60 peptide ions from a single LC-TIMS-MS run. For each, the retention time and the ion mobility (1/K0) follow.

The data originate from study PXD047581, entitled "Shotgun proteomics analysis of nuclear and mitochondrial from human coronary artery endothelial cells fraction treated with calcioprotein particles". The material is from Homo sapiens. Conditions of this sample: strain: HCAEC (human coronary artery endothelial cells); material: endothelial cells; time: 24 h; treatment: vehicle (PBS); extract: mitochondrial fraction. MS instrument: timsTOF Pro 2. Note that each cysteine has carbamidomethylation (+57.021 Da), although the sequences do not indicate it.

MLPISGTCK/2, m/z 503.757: 16.9 min, 1/K0 0.819
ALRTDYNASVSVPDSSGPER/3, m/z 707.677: 20.7 min, 1/K0 0.856
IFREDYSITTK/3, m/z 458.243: 18.4 min, 1/K0 0.731
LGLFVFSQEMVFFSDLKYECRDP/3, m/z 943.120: 52.6 min, 1/K0 1.039
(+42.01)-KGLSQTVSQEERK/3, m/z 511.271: 12.9 min, 1/K0 0.810
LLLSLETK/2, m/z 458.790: 30.1 min, 1/K0 0.809
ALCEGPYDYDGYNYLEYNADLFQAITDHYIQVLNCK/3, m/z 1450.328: 53.8 min, 1/K0 1.214
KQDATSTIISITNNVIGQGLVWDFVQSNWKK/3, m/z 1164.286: 52.6 min, 1/K0 1.098
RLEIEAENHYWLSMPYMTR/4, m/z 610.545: 40.8 min, 1/K0 0.893
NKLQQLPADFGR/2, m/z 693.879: 20.8 min, 1/K0 0.951
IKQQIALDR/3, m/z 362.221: 11.3 min, 1/K0 0.725
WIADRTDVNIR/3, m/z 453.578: 21.0 min, 1/K0 0.770
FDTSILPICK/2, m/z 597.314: 37.6 min, 1/K0 0.905
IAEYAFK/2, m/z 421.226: 17.1 min, 1/K0 0.742
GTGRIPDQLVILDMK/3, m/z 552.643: 38.0 min, 1/K0 0.808
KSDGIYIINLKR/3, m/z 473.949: 22.5 min, 1/K0 0.797
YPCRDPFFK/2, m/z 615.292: 19.7 min, 1/K0 0.906
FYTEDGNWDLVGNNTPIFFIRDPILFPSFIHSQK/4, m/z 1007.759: 52.7 min, 1/K0 1.084
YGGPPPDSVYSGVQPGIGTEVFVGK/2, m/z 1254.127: 41.8 min, 1/K0 1.284
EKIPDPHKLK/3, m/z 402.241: 9.1 min, 1/K0 0.731
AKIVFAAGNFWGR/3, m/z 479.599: 34.8 min, 1/K0 0.725
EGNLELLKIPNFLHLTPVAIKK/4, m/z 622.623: 47.7 min, 1/K0 0.854
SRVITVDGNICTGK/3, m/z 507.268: 16.2 min, 1/K0 0.792
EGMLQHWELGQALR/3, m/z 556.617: 36.0 min, 1/K0 0.852
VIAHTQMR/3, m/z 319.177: 7.7 min, 1/K0 0.699
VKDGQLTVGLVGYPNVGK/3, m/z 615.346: 31.1 min, 1/K0 0.891
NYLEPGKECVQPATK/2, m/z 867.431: 15.0 min, 1/K0 1.089
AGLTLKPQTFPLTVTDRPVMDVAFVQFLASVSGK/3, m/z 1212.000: 52.5 min, 1/K0 1.233
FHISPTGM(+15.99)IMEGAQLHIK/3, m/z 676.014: 31.8 min, 1/K0 0.925
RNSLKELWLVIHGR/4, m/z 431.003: 31.5 min, 1/K0 0.758
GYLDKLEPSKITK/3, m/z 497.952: 22.0 min, 1/K0 0.808
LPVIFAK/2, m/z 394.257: 29.2 min, 1/K0 0.781
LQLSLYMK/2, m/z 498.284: 33.2 min, 1/K0 0.847
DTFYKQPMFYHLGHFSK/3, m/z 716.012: 30.3 min, 1/K0 0.975
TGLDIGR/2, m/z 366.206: 14.5 min, 1/K0 0.735
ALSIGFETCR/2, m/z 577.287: 27.4 min, 1/K0 0.902
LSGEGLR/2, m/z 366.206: 11.4 min, 1/K0 0.732
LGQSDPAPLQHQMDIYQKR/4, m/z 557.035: 21.7 min, 1/K0 0.833
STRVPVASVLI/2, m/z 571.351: 36.4 min, 1/K0 0.892
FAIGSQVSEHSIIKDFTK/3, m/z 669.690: 33.5 min, 1/K0 0.938
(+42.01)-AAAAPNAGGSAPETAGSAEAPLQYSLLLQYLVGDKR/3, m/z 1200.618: 52.7 min, 1/K0 1.249
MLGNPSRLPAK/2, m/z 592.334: 12.9 min, 1/K0 0.934
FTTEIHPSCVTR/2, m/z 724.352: 16.4 min, 1/K0 1.000
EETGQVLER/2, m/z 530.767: 11.0 min, 1/K0 0.848
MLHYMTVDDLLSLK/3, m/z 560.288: 45.7 min, 1/K0 0.818
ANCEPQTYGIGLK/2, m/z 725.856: 22.5 min, 1/K0 0.982
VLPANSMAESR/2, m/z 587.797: 13.5 min, 1/K0 0.895
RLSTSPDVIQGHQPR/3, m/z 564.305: 12.3 min, 1/K0 0.859
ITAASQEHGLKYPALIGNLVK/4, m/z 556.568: 35.0 min, 1/K0 0.848
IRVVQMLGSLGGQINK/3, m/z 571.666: 36.8 min, 1/K0 0.861
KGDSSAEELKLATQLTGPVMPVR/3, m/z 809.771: 37.8 min, 1/K0 1.016
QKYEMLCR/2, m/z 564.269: 11.1 min, 1/K0 0.873
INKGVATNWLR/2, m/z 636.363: 20.0 min, 1/K0 0.932
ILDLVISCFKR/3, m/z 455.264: 39.0 min, 1/K0 0.784
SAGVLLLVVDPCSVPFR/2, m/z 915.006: 51.4 min, 1/K0 1.125
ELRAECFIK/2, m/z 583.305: 19.7 min, 1/K0 0.918
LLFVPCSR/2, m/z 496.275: 30.0 min, 1/K0 0.835
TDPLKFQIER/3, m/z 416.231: 24.2 min, 1/K0 0.743
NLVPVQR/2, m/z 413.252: 14.6 min, 1/K0 0.760
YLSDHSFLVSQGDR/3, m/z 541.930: 23.2 min, 1/K0 0.807